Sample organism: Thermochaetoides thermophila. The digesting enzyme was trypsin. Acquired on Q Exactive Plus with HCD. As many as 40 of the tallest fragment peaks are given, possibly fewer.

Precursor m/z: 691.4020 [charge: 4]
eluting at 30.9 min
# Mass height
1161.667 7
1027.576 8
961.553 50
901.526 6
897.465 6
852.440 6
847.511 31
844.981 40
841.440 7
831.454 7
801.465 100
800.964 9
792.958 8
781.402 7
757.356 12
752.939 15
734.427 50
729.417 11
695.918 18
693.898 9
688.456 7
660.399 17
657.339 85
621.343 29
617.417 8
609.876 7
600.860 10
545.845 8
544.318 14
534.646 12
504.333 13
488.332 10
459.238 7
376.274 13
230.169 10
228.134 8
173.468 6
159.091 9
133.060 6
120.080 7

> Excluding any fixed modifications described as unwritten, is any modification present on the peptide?
Modified: yes (a TMT 6/10/11-plex tag on the N-terminus, a TMT 6/10/11-plex tag on K17 and a TMT 6/10/11-plex tag on K18).

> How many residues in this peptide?
A total of 18 residues.

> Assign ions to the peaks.
  801.465 y10^2
  734.427 b4
  961.553 b6
  844.981 y11^2
  847.511 b5
  621.343 b3
  695.918 y8^2
  660.399 y7^2
  752.939 y9^2
  376.274 y1
  534.646 y10^3
  488.332 y4^2
  230.169 intact tag
  792.958 y10-NH3^2
  228.134 int. LN
  545.845 y5^2
  609.876 y6^2
  1161.667 b8
  901.526 y12^2

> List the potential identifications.
(tmt)-LYDLLNISPNATQDEIK(tmt)K(tmt), probability 0.99

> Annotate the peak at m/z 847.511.
m/z 847.511, ion b5, the first 5 residues (LYDLL), charge 1+.

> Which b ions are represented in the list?
b3, b4, b5, b6 and b8.

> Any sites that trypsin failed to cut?
1 altogether: after K17.